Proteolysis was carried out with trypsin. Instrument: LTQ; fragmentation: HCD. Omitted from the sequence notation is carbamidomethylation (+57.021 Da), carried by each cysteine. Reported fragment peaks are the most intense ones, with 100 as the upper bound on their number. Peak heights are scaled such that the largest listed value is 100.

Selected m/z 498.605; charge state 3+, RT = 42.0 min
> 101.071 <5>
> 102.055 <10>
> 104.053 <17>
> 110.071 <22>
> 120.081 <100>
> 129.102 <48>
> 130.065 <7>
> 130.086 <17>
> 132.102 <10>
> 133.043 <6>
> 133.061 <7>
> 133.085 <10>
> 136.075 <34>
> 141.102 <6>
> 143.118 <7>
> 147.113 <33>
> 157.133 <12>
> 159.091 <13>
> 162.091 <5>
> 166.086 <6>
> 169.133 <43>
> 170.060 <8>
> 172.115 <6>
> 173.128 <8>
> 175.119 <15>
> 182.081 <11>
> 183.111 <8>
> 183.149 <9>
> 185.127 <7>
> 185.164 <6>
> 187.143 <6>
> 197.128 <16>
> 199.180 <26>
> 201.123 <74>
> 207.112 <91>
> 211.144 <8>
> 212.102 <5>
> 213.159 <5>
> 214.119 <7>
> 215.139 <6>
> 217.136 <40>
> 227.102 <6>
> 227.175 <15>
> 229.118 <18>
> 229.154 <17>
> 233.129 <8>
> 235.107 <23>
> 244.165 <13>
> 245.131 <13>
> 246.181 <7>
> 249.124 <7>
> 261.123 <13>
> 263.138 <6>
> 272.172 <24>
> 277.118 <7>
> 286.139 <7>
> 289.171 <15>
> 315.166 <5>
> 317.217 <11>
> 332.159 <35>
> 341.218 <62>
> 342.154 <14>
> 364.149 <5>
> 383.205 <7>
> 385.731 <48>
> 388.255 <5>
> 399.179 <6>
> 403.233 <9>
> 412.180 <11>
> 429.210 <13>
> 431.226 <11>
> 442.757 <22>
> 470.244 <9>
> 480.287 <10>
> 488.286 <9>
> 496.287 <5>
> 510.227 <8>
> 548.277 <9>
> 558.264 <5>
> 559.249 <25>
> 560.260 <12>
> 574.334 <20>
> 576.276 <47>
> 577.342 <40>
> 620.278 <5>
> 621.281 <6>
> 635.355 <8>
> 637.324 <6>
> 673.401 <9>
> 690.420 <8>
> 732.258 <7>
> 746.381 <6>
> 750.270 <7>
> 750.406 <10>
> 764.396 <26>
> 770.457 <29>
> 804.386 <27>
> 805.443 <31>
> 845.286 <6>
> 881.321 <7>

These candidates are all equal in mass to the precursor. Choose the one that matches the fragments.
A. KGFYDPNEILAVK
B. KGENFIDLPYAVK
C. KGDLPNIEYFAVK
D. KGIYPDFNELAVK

B, i.e. KGENFIDLPYAVK.

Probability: 0.99
Peak assignments: 102.06: E immonium, 120.08: F immonium, 129.10: y1-H2O, 130.09: y1-NH3, 136.08: Y immonium, 147.11: y1, 229.15: y2-NH3, 246.18: y2, 289.17: y5++, 315.17: b3, 317.22: y3, 332.16: int. PYA, 412.18: b4-NH3, 429.21: b4, 431.23: int. PYAV, 480.29: y4, 558.26: b5-H2O, 559.25: b5-NH3, 576.28: b5, 577.34: y5, 690.42: y6, 804.39: b7, 805.44: y7